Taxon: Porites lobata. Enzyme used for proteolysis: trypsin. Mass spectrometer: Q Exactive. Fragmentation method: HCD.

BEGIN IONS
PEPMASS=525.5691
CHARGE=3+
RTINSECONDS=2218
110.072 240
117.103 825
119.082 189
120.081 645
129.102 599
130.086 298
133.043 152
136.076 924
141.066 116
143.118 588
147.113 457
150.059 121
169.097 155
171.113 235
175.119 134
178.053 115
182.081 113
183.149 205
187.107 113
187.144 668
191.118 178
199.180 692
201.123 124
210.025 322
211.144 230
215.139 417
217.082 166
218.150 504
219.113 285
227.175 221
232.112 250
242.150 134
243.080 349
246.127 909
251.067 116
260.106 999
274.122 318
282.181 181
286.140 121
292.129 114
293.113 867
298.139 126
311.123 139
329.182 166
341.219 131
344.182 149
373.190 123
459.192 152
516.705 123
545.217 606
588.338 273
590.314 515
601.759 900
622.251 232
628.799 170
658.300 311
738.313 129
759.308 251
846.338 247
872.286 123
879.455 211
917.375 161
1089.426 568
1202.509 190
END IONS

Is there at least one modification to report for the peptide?
Yes. Modification entry: carbamidomethylation on C2 and carbamidomethylation on C10.

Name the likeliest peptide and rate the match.
VC[+57.0215]ILGDASHC[+57.0215]DEAK
Match probability: 0.99
Lower-ranked matches: none

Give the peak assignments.
immonium H 110.072, y1-H2O 129.102, y1-NH3 130.086, immonium C(cam) 133.043, y1 147.113, y2-NH3 201.123, y2 218.150, a2 232.112, b2 260.106, internal-LGD 286.140, y3-H2O 329.182, b3 373.190, y8^2 459.192, y9^2 516.705, y10^2 545.217, y11^2 601.759, y5 622.251, y12^2 658.300, y13^2 738.313, y6 759.308, y7 846.338, y8 917.375, y10 1089.426, y11 1202.509

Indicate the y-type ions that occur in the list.
y1, y2, y5, y6, y7, y8, y9, y10, y11, y12 and y13.

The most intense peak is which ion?
The ion observed at m/z 260.106 is b2. It represents the first 2 residues (VC), charge 1+.

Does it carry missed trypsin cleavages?
None were missed.

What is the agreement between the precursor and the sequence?
The deviation from the calculated m/z of 525.5694 is -0.6 ppm.